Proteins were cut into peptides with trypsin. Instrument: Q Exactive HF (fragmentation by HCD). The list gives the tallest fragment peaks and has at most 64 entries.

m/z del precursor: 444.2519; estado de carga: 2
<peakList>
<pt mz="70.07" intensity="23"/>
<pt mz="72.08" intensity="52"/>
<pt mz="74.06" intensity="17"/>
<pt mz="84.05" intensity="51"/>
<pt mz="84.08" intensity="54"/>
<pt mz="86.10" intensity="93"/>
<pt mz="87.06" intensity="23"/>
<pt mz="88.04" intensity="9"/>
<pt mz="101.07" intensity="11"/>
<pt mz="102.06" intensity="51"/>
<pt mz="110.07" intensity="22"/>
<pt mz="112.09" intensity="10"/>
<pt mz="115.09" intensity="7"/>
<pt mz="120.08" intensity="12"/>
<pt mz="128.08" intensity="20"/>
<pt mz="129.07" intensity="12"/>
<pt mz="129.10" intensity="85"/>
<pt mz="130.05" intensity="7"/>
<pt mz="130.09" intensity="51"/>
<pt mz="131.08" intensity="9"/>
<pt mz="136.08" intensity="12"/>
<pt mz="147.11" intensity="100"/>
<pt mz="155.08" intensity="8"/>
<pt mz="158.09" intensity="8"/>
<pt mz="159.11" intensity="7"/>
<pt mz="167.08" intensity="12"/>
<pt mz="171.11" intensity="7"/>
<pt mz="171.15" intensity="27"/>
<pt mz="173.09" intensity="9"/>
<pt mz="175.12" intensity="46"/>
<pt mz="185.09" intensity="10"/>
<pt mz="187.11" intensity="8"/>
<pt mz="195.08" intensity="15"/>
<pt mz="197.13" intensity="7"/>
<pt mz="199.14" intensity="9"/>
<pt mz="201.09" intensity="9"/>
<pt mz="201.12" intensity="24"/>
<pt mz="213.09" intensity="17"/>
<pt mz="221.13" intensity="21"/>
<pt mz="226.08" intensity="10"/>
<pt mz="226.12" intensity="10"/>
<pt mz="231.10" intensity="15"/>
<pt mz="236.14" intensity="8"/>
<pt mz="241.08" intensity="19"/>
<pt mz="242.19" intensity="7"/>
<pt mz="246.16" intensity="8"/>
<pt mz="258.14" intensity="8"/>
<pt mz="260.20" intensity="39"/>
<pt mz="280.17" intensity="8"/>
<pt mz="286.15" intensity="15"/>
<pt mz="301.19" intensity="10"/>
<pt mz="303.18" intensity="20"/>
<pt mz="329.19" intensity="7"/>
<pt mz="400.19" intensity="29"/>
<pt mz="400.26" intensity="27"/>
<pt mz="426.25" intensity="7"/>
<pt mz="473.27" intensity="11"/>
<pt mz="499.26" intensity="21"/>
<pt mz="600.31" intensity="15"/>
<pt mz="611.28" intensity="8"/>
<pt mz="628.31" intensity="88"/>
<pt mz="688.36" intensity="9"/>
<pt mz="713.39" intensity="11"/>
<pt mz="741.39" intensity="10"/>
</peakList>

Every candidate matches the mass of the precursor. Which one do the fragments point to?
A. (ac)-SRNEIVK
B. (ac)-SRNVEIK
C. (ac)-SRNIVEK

(ac)-SRNVEIK, labeled B. The matched b and y ions number 5 for A, 8 for B and 5 for C.

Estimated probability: 95%
Ions assigned: y1 at 147.11 | y2 at 260.20 | b1 at 130.05 | b2 at 286.15 | b3 at 400.19 | b4 at 499.26 | b5 at 628.31 | b6 at 741.39 | y1-H2O at 129.10 | y1-NH3 at 130.09 | y2-H2O at 242.19 | b5-NH3 at 611.28 | a1 at 102.06 | a5 at 600.31 | a6 at 713.39 | immonium V at 72.08 | immonium E-H2O at 84.05 | immonium K-NH3 at 84.08 | immonium L/I at 86.10 | immonium N at 87.06 | immonium R-NH3 at 112.09